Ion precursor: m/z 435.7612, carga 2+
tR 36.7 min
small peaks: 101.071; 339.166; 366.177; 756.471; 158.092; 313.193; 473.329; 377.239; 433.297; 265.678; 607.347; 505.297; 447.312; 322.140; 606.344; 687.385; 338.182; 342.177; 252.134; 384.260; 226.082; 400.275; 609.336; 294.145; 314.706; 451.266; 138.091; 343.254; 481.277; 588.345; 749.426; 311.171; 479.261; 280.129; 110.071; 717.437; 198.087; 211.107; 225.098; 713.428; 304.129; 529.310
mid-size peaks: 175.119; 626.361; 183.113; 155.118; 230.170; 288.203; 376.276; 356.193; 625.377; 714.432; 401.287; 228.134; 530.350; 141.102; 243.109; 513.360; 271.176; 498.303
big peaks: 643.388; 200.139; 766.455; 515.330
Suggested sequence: NLQNLLR
Posterior probability: 50%
Runners-up: NIQNLLR - 50%
Mass alone cannot separate the I and L versions.
Fragment annotation (top candidate): 101.071: imm Q, 158.092: y1-NH3, 175.119: y1, 200.139: a2, 211.107: b2-NH3, 228.134: b2, 243.109: internal-QN, 271.176: y2-NH3, 288.203: y2, 338.182: b3-H2O, 339.166: b3-NH3, 356.193: b3, 384.260: y3-NH3, 401.287: y3, 498.303: y4-NH3, 515.330: y4, 626.361: y5-NH3, 643.388: y5, 756.471: y6

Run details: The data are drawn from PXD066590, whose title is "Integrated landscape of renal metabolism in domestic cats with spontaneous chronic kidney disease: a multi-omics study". Organism: Felis catus. Sample conditions: material: kidney medulla. The protease used was trypsin. Mass spectrometer: Orbitrap Fusion Lumos.